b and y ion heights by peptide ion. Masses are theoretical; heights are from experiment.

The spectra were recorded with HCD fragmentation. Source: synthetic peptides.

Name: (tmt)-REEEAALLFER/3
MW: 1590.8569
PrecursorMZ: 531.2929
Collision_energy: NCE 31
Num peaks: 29
175.119 909 y1
193.639 60 b1++
226.119 20 y3++
258.161 110 b2++
282.661 50 y4++
304.162 70 y2
322.682 360 b3++
339.203 30 y5++
387.203 500 b4++
422.722 250 b5++
451.230 470 y3
458.240 450 b6++
514.782 969 b7++
564.314 589 y4
571.324 999 b8++
644.859 390 b9++
677.398 400 y5
709.380 709 b10++
748.435 290 y6
773.399 40 b4
819.472 320 y7
844.436 70 b5
915.473 170 b6
948.515 190 y8
1028.557 200 b7
1077.557 90 y9
1141.641 120 b8
1206.600 30 y10
1288.710 20 b9

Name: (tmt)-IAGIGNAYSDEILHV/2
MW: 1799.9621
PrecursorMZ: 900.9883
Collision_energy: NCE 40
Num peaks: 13
255.145 999 y2
343.254 380 b1
368.229 110 y3
471.313 460 b3
584.397 470 b4
641.418 230 b5
755.461 470 b6
826.498 569 b7
989.562 140 b8
1076.594 40 b9
1191.621 220 b10
1320.663 190 b11
1433.747 20 b12

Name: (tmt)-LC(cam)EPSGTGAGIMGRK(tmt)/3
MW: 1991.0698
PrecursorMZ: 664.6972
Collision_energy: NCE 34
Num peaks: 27
295.203 40 y3++
343.254 529 b1
376.276 999 y1
445.776 40 y6++
503.285 490 b2
509.805 70 y8++
532.377 50 y2
560.329 50 y9++
588.840 110 y10++
632.328 829 b3
680.882 659 y12++
720.439 110 y4
729.380 60 b4
745.403 120 y13++
808.908 60 b14++
816.412 170 b5
825.419 200 y14++
833.523 40 y5
890.544 100 y6
1018.603 160 y8
1031.503 100 b8
1102.540 90 b9
1119.651 60 y9
1159.562 210 b10
1176.672 150 y10
1263.704 110 y11
1360.757 380 y12

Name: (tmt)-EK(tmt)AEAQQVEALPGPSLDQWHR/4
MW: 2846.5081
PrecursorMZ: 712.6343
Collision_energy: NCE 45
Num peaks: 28
175.119 250 y1
312.178 70 y2
358.739 40 b2++
359.213 40 b1
394.258 90 b3++
458.779 539 b4++
494.297 450 b5++
498.257 50 y3
519.759 40 y8++
548.270 20 y9++
558.327 879 b6++
622.356 999 b7++
626.316 270 y4
671.890 210 b8++
716.471 30 b2
736.411 220 b9++
741.343 90 y5
771.930 30 b10++
787.508 20 b3
854.427 70 y6
916.550 80 b4
941.459 110 y7
987.588 70 b5
1038.512 70 y8
1095.533 110 y9
1115.646 100 b6
1192.586 150 y10
1243.705 20 b7

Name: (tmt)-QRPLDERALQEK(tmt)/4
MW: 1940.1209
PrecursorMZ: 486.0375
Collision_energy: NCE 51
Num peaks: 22
257.669 196 b2++
306.195 51 b3++
358.229 793 b1
362.737 103 b4++
375.551 62 b7+++
376.276 803 y1
420.250 999 b5++
484.772 258 b6++
487.303 278 y6++
505.318 412 y2
514.330 113 b2
551.825 124 y7++
598.341 124 b8++
609.338 41 y8++
633.377 206 y3
654.883 31 b9++
714.406 62 y10++
724.467 31 b4
746.461 62 y4
817.498 93 y5
839.494 185 b5
968.536 134 b6

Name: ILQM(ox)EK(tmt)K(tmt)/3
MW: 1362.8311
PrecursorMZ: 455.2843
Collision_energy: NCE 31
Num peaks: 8
227.175 153 b2
355.234 28 b3
367.270 208 y2++
376.276 319 y1
431.792 486 y3++
505.309 652 y4++
569.339 999 y5++
625.881 291 y6++

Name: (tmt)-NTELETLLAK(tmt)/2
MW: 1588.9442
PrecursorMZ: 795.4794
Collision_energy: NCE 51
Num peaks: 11
344.213 759 b1
376.276 270 y1
445.261 450 b2
447.313 200 y2
560.397 90 y3
574.303 999 b3
673.481 20 y4
687.387 310 b4
774.529 20 y5
816.430 310 b5
917.478 80 b6

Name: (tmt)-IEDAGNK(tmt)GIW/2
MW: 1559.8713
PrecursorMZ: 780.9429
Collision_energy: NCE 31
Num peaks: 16
205.097 20 y1
343.254 240 b1
472.297 190 b2
587.324 809 b3
593.845 230 b7++
622.356 569 b8++
658.361 140 b4
678.898 999 b9++
715.382 80 b5
732.461 100 y4
829.425 90 b6
846.503 80 y5
903.525 140 y6
974.562 699 y7
1089.589 220 y8
1218.632 360 y9

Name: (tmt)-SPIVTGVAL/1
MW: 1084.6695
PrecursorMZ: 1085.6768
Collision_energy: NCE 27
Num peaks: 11
317.202 260 b1
414.255 10 b2
460.277 30 y5
527.339 340 b3
559.345 20 y6
626.407 679 b4
727.455 430 b5
769.482 200 y8
784.477 330 b6
883.545 999 b7
954.582 589 b8

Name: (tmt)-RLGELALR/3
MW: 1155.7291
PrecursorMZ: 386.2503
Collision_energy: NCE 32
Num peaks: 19
175.119 879 y1
180.124 20 y3++
193.639 240 b1++
236.666 50 y4++
278.692 40 b3++
288.203 270 y2
343.213 599 b4++
359.240 939 y3
399.755 490 b5++
435.274 999 b6++
472.324 709 y4
491.816 350 b7++
556.377 20 b3
601.367 150 y5
658.388 250 y6
685.419 80 b4
771.472 160 y7
798.503 80 b5
869.541 200 b6